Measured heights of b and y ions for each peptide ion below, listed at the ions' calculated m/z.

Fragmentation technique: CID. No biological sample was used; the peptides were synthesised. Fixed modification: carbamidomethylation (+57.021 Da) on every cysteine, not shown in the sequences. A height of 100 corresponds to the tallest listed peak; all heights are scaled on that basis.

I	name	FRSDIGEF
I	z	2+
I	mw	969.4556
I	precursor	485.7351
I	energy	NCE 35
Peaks
805.384; 100 "b7"
676.341; 10 "b6"
667.293; 3 "y6"
619.320; 22 "b5"
506.236; 3 "b4"
465.234; 3 "y4"
403.196; 22 "b7++"
352.150; 8 "y3"
304.177; 4 "b2"
295.129; 3 "y2"
166.086; 37 "y1"
END

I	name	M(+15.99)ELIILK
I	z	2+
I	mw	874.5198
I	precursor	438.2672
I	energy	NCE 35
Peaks
729.422; 25 "b6"
728.492; 17 "y6"
616.337; 24 "b5"
599.449; 100 "y5"
503.253; 23 "b4"
486.365; 65 "y4"
390.169; 36 "b3"
373.281; 51 "y3"
300.228; 2 "y5++"
277.085; 24 "b2"
260.197; 42 "y2"
243.686; 1 "y4++"
147.113; 18 "y1"
END

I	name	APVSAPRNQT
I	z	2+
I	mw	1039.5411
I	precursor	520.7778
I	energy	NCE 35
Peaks
872.458; 20 "y8"
773.390; 55 "y7"
686.358; 22 "y6"
679.389; 2 "b7"
615.321; 100 "y5"
485.259; 46 "y9++"
461.249; 27 "b9++"
436.733; 8 "y8++"
426.235; 37 "b5"
397.219; 2 "b8++"
362.167; 1 "y3"
355.198; 11 "b4"
343.683; 2 "y6++"
268.166; 13 "b3"
169.097; 13 "b2"
END